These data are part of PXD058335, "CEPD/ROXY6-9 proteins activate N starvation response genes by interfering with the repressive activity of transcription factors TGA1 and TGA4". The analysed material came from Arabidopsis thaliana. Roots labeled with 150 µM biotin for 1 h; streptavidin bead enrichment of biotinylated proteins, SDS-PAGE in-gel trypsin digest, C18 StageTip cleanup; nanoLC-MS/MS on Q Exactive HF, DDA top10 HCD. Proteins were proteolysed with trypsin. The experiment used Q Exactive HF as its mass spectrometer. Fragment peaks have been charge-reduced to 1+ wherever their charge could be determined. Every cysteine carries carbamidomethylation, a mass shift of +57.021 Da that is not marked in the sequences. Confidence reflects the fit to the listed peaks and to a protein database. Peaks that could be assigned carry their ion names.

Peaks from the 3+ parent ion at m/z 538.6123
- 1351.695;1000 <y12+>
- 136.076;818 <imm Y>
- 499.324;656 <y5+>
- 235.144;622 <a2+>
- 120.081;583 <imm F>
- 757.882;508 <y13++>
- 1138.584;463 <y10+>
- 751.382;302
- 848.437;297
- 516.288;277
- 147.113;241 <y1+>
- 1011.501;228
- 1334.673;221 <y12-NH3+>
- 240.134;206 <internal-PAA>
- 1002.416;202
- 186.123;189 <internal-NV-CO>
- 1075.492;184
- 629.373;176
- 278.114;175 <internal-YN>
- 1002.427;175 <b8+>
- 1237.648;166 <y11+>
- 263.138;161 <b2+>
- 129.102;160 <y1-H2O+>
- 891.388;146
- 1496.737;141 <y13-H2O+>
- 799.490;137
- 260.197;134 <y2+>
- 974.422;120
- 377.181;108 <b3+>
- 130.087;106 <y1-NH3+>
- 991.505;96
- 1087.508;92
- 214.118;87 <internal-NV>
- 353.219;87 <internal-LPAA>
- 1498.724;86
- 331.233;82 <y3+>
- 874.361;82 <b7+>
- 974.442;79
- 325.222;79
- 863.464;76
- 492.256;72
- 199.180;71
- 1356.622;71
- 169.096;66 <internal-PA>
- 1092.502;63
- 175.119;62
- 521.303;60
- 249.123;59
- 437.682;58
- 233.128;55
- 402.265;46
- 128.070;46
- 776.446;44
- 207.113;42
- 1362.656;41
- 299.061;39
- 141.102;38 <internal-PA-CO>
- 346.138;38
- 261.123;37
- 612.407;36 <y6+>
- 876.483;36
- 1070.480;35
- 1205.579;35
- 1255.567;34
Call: VYNVFDNQLPAALK plus a sodium ion in place of a proton (+21.982 Da), site not determined (90%)